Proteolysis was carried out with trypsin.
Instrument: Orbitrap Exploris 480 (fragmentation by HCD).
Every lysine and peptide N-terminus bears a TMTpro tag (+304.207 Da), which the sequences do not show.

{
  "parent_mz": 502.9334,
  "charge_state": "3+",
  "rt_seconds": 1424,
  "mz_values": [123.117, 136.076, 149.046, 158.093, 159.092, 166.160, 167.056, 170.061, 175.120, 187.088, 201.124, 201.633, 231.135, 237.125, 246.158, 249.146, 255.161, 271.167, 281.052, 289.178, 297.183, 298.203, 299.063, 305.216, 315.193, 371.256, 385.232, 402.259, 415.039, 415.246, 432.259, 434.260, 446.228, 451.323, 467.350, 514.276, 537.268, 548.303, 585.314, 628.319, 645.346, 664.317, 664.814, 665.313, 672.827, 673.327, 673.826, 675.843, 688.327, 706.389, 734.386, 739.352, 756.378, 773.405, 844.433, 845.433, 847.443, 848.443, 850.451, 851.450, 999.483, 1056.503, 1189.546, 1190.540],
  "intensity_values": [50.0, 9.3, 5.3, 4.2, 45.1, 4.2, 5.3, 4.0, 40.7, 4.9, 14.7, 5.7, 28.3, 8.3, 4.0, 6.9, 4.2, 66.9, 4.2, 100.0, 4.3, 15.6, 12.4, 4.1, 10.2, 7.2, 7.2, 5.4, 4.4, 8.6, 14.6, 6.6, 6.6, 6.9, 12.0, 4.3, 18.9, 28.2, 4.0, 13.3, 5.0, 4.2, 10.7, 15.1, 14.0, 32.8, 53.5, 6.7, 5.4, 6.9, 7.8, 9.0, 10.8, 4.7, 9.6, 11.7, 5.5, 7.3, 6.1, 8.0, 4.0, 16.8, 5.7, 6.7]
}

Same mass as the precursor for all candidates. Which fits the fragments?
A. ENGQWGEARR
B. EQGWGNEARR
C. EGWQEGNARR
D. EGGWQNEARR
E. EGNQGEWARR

Best fit: D
b and y ions matched to peaks: 6 for A, 6 for B, 5 for C, 9 for D and 5 for E.

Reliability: 99%
Interpreted peaks: 175.120: y1; 402.259: y3; 201.633: y3++; 645.346: y5; 773.405: y6; 537.268: y9++; 434.260: b1; 548.303: b3; 734.386: b4; 158.093: y1-NH3; 385.232: y3-NH3; 514.276: y4-NH3; 628.319: y5-NH3; 756.378: y6-NH3; 999.483: y8-NH3; 1056.503: y9-NH3; 844.433: b5-H2O; 706.389: a4; 159.092: immonium W; 305.216: intact tag